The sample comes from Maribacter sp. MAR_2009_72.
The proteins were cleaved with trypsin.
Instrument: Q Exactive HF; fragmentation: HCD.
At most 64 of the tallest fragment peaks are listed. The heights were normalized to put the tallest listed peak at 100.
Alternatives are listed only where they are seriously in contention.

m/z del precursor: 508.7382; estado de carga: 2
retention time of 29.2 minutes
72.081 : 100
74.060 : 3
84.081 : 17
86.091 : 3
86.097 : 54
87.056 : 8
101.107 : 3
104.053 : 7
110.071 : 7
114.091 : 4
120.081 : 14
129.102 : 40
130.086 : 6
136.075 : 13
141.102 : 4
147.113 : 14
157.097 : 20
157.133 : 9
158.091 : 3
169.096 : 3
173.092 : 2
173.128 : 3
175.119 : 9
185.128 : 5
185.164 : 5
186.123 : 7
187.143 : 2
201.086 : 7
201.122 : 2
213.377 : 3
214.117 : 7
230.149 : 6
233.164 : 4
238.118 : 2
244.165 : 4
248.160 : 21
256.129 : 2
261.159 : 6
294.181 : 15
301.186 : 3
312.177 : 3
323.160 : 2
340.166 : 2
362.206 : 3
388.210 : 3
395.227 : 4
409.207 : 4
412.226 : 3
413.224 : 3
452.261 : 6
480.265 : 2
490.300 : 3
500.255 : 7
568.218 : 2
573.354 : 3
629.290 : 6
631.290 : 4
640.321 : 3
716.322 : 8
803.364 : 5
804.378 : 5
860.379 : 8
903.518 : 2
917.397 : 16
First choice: VGGSSGYDFK [99%]
Molecular formula: C45H65N11O16
Theoretical neutral mass: 1015.4611 Da
Precursor error: +0.8 ppm
Share of listed intensity explained: 54%
Backbone bonds with an ion: 8 of 9
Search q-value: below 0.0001
Observed mass: 1015.462 Da
Order not fixed by the main ion series: G6-Y7
Fragment annotation:
72.081  immonium V
129.102  a2+
157.097  b2+
84.081  immonium K-NH3
917.397  y9+
294.181  y2+
120.081  immonium F
147.113  y1+
136.075  immonium Y
860.379  y8+
716.322  y6+
214.117  b3+
186.123  a3+
629.290  y5+
130.086  y1-NH3+
803.364  y7+
409.207  y3+
101.107  immonium K